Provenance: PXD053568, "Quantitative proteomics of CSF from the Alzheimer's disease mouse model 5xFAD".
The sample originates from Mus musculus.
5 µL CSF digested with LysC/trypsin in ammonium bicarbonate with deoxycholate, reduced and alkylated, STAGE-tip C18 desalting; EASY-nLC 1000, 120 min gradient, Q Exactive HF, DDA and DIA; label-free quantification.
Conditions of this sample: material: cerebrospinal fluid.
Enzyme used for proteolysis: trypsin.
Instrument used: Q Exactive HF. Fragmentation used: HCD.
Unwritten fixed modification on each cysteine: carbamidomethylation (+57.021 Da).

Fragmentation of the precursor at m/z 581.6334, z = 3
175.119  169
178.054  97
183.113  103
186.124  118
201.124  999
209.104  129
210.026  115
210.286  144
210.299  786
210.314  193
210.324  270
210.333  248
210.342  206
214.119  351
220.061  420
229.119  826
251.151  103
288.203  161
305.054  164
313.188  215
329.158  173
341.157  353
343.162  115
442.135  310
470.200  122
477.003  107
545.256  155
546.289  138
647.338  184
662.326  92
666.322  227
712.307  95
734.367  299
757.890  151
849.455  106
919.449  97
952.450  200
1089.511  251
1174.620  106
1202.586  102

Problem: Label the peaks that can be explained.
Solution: 341.157 y3+ +HAN, 470.200 y4+ +E, 666.322 y6+ +PV, 952.450 y9+ +TAN, 1089.511 y10+ +H, 545.256 y10++, 1202.586 y11+ +I, 757.890 y14++ +VNV, 229.119 b2+ +VE, 1174.620 b11+, 201.124 a2+, 313.188 int(VNV), 343.162 int(EVN)

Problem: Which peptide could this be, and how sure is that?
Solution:
  VEVNVIHTANPVEHAN (prob. 0.99)

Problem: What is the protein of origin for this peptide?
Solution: Calsyntenin-1 (Clstn1, Q9EPL2), residues 808 to 823.

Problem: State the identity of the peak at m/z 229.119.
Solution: The peak at m/z 229.119 is assigned to b2+, which represents the first 2 residues (VE), charge 1+.

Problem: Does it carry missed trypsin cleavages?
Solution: No site was missed.

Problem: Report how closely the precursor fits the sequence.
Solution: Calculated m/z: 581.6322; error: +2.1 ppm.